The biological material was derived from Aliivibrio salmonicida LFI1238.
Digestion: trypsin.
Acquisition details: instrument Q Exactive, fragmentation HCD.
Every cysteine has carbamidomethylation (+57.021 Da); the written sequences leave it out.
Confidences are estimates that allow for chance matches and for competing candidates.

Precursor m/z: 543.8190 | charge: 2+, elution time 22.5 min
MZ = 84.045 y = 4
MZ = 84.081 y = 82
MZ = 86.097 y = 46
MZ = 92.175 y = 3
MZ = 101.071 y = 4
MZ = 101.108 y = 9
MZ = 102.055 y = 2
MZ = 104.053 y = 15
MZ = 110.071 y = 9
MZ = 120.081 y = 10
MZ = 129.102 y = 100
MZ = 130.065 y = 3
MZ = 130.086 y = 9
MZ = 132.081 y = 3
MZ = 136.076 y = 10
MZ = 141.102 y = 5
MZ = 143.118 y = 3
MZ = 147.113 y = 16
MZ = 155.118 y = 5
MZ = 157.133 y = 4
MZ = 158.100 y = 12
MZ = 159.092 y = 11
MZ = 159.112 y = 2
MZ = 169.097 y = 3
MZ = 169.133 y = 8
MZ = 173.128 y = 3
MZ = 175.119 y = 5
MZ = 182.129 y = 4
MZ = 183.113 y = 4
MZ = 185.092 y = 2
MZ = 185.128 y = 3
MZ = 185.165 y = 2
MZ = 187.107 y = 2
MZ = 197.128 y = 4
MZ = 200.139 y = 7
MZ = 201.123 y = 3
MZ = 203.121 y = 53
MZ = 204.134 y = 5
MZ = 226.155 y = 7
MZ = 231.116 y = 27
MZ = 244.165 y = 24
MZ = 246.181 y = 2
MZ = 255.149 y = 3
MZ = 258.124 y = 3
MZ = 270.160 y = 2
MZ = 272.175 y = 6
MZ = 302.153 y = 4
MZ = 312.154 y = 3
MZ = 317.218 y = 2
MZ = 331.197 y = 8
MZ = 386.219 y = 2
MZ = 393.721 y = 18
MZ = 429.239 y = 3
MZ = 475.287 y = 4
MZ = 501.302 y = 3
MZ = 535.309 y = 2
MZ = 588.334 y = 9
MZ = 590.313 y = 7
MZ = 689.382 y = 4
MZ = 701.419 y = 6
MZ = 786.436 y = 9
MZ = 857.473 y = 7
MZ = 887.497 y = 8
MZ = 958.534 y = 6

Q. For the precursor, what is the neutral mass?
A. First m/z − 1.00728, then × 2: 1085.623 Da.

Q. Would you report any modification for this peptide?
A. Negative.

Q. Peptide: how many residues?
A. It has 10 residues.

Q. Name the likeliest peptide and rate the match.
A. KAWLSGLSPK, probability 99%

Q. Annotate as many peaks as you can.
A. 147.11 -> y1, 244.17 -> y2, 331.20 -> y3, 501.30 -> y5, 588.33 -> y6, 701.42 -> y7, 887.50 -> y8, 958.53 -> y9, 200.14 -> b2, 386.22 -> b3, 129.10 -> y1-H2O, 130.09 -> y1-NH3, 226.16 -> y2-H2O, 182.13 -> b2-H2O, 183.11 -> b2-NH3, 101.11 -> a1, 535.31 -> prec-NH3++, 84.08 -> Imm-K-NH3, 86.10 -> Imm-L/I, 159.09 -> Imm-W

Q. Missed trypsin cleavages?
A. 1 found, after K1.

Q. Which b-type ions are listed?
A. b2 and b3.